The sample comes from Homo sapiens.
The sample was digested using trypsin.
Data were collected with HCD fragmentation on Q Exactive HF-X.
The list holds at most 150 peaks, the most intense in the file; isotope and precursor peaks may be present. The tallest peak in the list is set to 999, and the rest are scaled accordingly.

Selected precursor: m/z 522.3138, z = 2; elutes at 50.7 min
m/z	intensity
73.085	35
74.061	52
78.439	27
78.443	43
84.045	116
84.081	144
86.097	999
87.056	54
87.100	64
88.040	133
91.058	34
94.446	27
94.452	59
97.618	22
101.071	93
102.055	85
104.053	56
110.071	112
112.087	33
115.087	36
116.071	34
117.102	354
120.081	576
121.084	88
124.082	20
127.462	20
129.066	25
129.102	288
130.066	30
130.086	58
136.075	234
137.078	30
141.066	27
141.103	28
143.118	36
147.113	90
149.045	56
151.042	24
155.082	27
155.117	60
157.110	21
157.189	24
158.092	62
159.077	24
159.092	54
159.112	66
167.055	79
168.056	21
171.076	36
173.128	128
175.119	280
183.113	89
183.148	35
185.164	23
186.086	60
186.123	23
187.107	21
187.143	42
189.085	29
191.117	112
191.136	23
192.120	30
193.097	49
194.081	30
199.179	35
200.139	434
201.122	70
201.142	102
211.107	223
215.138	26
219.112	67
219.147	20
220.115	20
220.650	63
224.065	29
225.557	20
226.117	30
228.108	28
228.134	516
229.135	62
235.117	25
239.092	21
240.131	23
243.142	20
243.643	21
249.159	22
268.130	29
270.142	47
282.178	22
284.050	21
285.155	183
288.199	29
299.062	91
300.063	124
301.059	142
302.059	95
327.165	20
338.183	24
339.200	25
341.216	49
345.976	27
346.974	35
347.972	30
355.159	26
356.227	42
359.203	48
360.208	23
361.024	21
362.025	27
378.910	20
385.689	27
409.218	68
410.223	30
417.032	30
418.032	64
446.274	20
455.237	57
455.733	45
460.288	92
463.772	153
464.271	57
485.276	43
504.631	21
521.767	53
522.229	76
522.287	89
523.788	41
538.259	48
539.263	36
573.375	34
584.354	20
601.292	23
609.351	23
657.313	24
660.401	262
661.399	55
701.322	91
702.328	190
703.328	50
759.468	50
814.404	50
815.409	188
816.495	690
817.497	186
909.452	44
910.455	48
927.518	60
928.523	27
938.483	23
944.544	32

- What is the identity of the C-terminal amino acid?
  Arginine (R).

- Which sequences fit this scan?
  VQGVSLTALR
Assignment confidence: 99%

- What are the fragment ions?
  74.061: imm T; 84.045: imm Q-NH3; 86.097: imm L/I; 87.100: imm L/I isotope; 101.071: imm Q; 112.087: imm R-NH3; 157.110: y1-H2O; 158.092: y1-NH3; 159.112: VS-CO internal; 173.128: SL-CO internal; 175.119: y1; 183.113: SL-H2O internal; 186.086: QG internal; 187.107: VS internal; 187.143: LT-CO internal; 200.139: a2; 201.122: SL internal; 201.142: a2 isotope; 211.107: b2-NH3; 215.138: LT internal; 228.134: b2; 229.135: b2 isotope; 268.130: b3-NH3; 285.155: b3; 288.199: y2; 460.288: y4; 463.772: y9-H2O 2+; 464.271: y9-H2O 2+ isotope; 573.375: y5; 660.401: y6; 661.399: y6 isotope; 759.468: y7; 816.495: y8; 817.497: y8 isotope; 927.518: y9-NH3; 928.523: y9-NH3 isotope; 944.544: y9
Probably co-isolated: NLLYEYAR [z=2] - 341.216: b3; 409.218: y3; 538.259: y4; 701.322: y5; 814.404: y6